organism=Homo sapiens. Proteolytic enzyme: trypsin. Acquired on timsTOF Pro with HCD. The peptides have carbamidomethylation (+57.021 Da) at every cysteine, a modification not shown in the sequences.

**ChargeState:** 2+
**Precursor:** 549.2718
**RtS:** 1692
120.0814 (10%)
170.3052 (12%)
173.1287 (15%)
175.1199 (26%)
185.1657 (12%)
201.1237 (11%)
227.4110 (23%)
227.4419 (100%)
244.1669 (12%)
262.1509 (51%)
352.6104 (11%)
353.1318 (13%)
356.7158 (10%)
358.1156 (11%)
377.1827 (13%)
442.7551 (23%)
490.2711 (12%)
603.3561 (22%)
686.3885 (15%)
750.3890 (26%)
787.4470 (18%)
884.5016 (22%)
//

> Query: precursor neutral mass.
It comes to 1096.529 Da, via (m/z − 1.00728) × 2.

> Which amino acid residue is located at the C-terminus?
That is arginine (R).

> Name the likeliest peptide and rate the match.
* LSM(+15.99)M(+15.99)LLDSR (confidence 99%)

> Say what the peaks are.
m/z 175.12: y1
m/z 262.15: y2
m/z 377.18: y3
m/z 490.27: y4
m/z 603.36: y5
m/z 750.39: y6
m/z 201.12: b2
m/z 686.39: y6-CH4SO
m/z 173.13: a2